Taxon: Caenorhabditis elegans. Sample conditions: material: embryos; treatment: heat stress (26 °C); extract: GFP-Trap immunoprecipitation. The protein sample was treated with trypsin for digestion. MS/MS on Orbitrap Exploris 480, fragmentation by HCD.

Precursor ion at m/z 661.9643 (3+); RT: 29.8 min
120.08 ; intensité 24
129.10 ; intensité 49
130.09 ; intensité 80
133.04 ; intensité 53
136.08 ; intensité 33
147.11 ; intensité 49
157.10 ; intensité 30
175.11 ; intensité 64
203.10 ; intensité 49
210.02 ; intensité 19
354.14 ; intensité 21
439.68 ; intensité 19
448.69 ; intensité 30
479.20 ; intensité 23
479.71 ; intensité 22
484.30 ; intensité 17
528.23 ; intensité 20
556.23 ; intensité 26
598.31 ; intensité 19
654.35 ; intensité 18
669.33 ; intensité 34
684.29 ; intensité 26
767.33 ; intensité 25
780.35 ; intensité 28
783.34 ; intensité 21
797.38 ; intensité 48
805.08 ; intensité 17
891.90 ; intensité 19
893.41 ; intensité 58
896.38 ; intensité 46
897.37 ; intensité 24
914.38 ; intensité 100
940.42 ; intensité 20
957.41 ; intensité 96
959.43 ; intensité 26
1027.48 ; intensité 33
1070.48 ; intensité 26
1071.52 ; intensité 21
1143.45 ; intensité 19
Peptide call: TTTDHQTEIC[+57.0215]QDM[+15.9949]FLK, probability 99%
Formula: C82H130N22O31S2; Precursor mass error: -0.2 ppm; Explained intensity: 76%; Measured neutral mass: 1982.871 Da
Fragment annotation: 120.08 is F immonium, 129.10 is y1-H2O, 130.09 is y1-NH3, 133.04 is C(cam) immonium, 147.11 is y1, 175.11 is a2, 203.10 is b2, 354.14 is internal TDH, 448.69 is b8-H2O²⁺, 479.20 is y7²⁺, 528.23 is a5, 556.23 is b5, 669.33 is y5, 684.29 is b6, 767.33 is b7-H2O, 780.35 is y6-NH3, 797.38 is y6, 893.41 is y7-CH4SO, 896.38 is b8-H2O, 897.37 is b8-NH3, 914.38 is b8, 957.41 is y7, 1027.48 is b9, 1070.48 is y8